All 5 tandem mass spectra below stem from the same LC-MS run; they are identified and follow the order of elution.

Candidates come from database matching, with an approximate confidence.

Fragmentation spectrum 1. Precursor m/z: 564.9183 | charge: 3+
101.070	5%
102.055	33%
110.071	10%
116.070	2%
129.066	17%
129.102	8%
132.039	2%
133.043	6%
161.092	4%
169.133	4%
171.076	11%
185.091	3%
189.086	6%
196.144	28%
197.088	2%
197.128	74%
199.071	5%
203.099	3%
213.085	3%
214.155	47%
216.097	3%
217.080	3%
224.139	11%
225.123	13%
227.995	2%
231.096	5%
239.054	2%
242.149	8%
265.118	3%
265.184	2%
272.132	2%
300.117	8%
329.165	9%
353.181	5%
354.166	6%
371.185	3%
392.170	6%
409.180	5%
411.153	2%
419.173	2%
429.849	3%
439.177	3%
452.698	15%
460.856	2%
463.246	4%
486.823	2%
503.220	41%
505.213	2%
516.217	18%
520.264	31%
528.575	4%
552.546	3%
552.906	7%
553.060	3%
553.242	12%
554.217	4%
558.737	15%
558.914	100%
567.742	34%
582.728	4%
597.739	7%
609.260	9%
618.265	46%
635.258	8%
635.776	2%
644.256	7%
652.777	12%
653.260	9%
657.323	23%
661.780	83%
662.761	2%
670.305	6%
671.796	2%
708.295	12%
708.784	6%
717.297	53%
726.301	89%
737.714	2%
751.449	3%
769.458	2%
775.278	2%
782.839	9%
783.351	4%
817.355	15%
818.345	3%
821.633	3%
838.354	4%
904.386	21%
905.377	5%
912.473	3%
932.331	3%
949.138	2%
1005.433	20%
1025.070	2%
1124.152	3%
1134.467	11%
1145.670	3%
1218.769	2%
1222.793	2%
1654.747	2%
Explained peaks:
463.246  y3
520.264  y4
657.323  y5
329.165  y5 2+
817.355  y6
409.180  y6 2+
904.386  y7
452.698  y7 2+
1005.433  y8
503.220  y8 2+
1134.467  y9
567.742  y9 2+
618.265  y10 2+
661.780  y11 2+
726.301  y12 2+
782.839  y13 2+
242.149  b2
129.102  y1-H2O
558.737  y9-H2O 2+
609.260  y10-H2O 2+
652.777  y11-H2O 2+
717.297  y12-H2O 2+
224.139  b2-H2O
225.123  b2-NH3
353.181  b3-H2O
354.166  b3-NH3
670.305  b6-H2O
101.070  a1
214.155  a2
558.914  precursor-H2O 3+
161.092  internal ST-CO
171.076  internal ST-H2O
189.086  internal ST
199.071  internal ES-H2O
213.085  internal TE-H2O
217.080  internal ES
231.096  internal TE
102.055  E immonium
110.071  H immonium
133.043  C(cam) immonium
Peptide: QIESTETSC(+57.02)HGC(+57.02)RK (almost certain, 99%)
Precursor neutral mass: 1691.733 Da

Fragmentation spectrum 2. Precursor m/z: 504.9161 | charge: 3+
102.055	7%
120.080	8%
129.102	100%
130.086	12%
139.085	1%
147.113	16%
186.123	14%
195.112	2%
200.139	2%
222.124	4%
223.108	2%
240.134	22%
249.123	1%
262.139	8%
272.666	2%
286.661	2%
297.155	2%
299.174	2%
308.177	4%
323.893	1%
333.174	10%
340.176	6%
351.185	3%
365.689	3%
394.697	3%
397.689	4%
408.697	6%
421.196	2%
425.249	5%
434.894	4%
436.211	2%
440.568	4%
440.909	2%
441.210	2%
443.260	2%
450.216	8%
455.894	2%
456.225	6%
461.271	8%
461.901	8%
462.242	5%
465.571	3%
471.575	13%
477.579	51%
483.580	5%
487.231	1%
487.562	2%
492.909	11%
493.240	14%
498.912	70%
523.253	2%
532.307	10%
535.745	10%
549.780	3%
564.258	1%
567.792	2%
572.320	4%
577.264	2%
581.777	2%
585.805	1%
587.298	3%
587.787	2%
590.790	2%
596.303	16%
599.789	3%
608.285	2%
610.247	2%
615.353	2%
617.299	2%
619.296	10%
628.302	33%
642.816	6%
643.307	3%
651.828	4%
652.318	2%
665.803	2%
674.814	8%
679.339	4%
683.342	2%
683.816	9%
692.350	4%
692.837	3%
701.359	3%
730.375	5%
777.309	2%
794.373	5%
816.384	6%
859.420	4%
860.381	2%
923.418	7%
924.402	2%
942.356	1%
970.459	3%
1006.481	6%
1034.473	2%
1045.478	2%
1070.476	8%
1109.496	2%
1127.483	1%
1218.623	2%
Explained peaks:
147.113  y1
262.139  y2
333.174  y3
461.271  y4
532.307  y5
679.339  y6
340.176  y6 2+
794.373  y7
397.689  y7 2+
923.418  y8
1070.476  y9
535.745  y9 2+
599.789  y10 2+
628.302  y11 2+
692.350  y12 2+
461.901  y12 3+
443.260  b4
590.790  b10 2+
683.816  b12 2+
129.102  y1-H2O
130.086  y1-NH3
308.177  y6-CH4SO 2+
730.375  y7-CH4SO
365.689  y7-CH4SO 2+
859.420  y8-CH4SO
1006.481  y9-CH4SO
567.792  y10-CH4SO 2+
596.303  y11-CH4SO 2+
619.296  y11-H2O 2+
683.342  y12-H2O 2+
240.134  b2-H2O
297.155  b3-H2O
425.249  b4-H2O
572.320  b5-H2O
286.661  b5-H2O 2+
701.359  b6-H2O
351.185  b6-H2O 2+
816.384  b7-H2O
408.697  b7-H2O 2+
1034.473  b9-H2O
581.777  b10-H2O 2+
617.299  b11-H2O 2+
674.814  b12-H2O 2+
102.055  a1
483.580  precursor-CH4SO 3+
498.912  precursor-H2O 3+
186.123  internal KG
200.139  internal AK
120.080  F immonium
Peptide: EKGKFEDM(+15.99)AKADK (almost certain, 99%)
Precursor neutral mass: 1511.726 Da

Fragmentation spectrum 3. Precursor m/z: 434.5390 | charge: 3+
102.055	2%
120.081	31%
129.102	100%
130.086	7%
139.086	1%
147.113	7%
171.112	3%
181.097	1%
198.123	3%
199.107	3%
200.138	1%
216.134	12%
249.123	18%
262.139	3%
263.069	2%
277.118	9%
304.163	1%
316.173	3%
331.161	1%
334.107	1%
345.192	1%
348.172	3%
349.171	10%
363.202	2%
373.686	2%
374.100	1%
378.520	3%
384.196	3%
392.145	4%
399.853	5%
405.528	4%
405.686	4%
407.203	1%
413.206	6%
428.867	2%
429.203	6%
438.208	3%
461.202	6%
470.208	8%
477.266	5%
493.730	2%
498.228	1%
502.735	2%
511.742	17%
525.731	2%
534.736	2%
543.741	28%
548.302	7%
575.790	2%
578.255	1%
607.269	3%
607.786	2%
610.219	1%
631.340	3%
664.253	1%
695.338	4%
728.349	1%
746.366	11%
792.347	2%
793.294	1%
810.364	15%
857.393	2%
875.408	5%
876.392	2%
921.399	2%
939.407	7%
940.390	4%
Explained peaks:
147.113  y1
262.139  y2
349.171  y3
477.266  y4
548.302  y5
695.338  y6
348.172  y6 2+
810.364  y7
405.686  y7 2+
939.407  y8
470.208  y8 2+
543.741  y9 2+
607.786  y10 2+
405.528  y10 3+
216.134  b2
363.202  b3
607.269  b5
578.255  b10 2+
129.102  y1-H2O
130.086  y1-NH3
331.161  y3-H2O
631.340  y6-CH4SO
316.173  y6-CH4SO 2+
746.366  y7-CH4SO
792.347  y7-H2O
373.686  y7-CH4SO 2+
875.408  y8-CH4SO
921.399  y8-H2O
438.208  y8-CH4SO 2+
461.202  y8-H2O 2+
511.742  y9-CH4SO 2+
534.736  y9-H2O 2+
575.790  y10-CH4SO 2+
198.123  b2-H2O
199.107  b2-NH3
345.192  b3-H2O
413.206  precursor-CH4SO 3+
428.867  precursor-NH3 3+
200.138  internal AK
249.123  internal FE-CO
263.069  internal DM(+15.99)
277.118  internal FE
334.107  internal DM(+15.99)A
392.145  internal FED
102.055  E immonium
120.081  F immonium
Peptide: SKFEDM(+15.99)AKSDK (almost certain, 99%)
Precursor neutral mass: 1300.595 Da

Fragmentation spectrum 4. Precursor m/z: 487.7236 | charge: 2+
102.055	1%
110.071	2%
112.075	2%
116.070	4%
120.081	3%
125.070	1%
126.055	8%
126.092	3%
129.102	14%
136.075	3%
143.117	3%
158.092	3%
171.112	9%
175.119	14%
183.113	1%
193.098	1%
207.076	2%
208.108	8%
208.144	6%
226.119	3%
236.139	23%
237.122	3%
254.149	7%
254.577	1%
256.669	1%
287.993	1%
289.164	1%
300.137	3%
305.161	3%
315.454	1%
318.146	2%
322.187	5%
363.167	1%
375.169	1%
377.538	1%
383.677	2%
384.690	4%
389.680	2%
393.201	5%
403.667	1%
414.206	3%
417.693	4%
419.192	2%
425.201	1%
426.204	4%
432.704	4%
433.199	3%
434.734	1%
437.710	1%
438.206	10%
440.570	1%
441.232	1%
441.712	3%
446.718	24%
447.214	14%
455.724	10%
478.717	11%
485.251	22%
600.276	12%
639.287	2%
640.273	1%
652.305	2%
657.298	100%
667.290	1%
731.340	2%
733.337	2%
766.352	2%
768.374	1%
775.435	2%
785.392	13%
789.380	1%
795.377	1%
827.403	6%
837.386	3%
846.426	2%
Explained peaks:
175.119  y1
322.187  y2
485.251  y3
600.276  y4
657.298  y5
785.392  y6
393.201  y6 2+
318.146  b2
375.169  b3
158.092  y1-NH3
305.161  y2-NH3
639.287  y5-H2O
640.273  y5-NH3
384.690  y6-NH3 2+
254.149  b2-CH4SO
300.137  b2-H2O
455.724  precursor-CH4SO 2+
478.717  precursor-H2O 2+
120.081  F immonium
136.075  Y immonium
Peptide: (+42.01)-M(+15.99)KGDYFR (almost certain, 99%)
Precursor neutral mass: 973.433 Da

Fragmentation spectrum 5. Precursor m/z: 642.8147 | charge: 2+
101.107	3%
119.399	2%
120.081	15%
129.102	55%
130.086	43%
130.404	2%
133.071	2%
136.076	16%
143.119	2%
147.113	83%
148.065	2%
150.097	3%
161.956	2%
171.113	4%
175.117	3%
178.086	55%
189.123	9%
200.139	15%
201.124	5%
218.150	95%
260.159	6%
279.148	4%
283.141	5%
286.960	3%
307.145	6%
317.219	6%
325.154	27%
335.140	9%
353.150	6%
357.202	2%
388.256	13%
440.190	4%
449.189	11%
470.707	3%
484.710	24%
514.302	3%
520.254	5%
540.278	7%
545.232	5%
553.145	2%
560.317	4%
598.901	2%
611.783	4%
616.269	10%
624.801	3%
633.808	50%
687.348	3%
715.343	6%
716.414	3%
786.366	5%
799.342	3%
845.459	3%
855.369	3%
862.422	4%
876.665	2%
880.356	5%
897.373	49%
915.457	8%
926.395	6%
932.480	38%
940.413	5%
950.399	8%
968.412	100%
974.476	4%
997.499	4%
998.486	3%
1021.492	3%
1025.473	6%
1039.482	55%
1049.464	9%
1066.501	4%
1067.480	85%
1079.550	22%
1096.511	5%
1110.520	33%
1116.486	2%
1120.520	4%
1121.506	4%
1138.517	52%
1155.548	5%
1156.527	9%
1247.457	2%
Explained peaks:
147.113  y1
218.150  y2
317.219  y3
388.256  y4
932.480  y9
1079.550  y10
540.278  y10 2+
353.150  b2
897.373  b7
449.189  b7 2+
968.412  b8
484.710  b8 2+
1067.480  b9
1138.517  b10
129.102  y1-H2O
130.086  y1-NH3
200.139  y2-H2O
201.124  y2-NH3
915.457  y9-NH3
335.140  b2-H2O
880.356  b7-NH3
950.399  b8-H2O
1049.464  b9-H2O
178.086  a1
325.154  a2
940.413  a8
1039.482  a9
1110.520  a10
633.808  precursor-H2O 2+
143.119  internal AV-CO
171.113  internal AV
520.254  internal FSER
101.107  K immonium
120.081  F immonium
136.076  Y immonium
Peptide: (+42.01)-YFSERGDAVAK (almost certain, 99%)
Precursor neutral mass: 1283.615 Da

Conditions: The sample analysed here came from Homo sapiens. Protease used: trypsin. Frag. method: HCD.